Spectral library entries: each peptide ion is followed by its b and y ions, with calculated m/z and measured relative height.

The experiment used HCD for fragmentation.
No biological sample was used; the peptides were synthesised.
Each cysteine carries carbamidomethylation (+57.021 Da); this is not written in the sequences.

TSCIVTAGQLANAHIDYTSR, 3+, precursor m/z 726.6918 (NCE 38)
175.119=280 = y1
189.087=190 = b2
262.151=90 = y2
349.118=480 = b3
363.199=140 = y3
446.220=200 = y7^2+
462.202=100 = b4
481.738=50 = y8^2+
526.262=1000 = y4
538.760=50 = y9^2+
574.278=140 = y10^2+
630.820=130 = y11^2+
641.289=570 = y5
723.360=160 = y13^2+
754.373=630 = y6
758.879=50 = y14^2+
809.403=130 = y15^2+
891.432=680 = y7
962.469=510 = y8
1076.512=670 = y9
1147.549=820 = y10
1260.633=390 = y11
1388.692=30 = y12
1445.713=90 = y13
1516.750=50 = y14

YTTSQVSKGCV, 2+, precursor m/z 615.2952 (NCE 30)
118.086=120 = y1
265.118=650 = b2
278.117=100 = y2
335.138=100 = y3
432.716=80 = y8^2+
463.233=310 = y4
483.240=110 = y9^2+
550.265=1000 = y5
581.257=110 = b5
649.334=680 = y6
680.325=80 = b6
777.392=390 = y7
864.424=660 = y8
965.472=920 = y9
1066.520=150 = y10

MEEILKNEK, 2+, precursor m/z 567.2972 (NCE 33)
147.113=260 = y1
261.090=1000 = b2
276.155=90 = y2
316.192=30 = y5^2+
372.734=60 = y6^2+
390.133=740 = b3
390.198=490 = y3
437.256=150 = y7^2+
501.777=180 = y8^2+
503.217=120 = b4
518.293=570 = y4
631.377=870 = y5
744.461=570 = y6
858.439=70 = b7
873.504=860 = y7
987.482=80 = b8
1002.547=560 = y8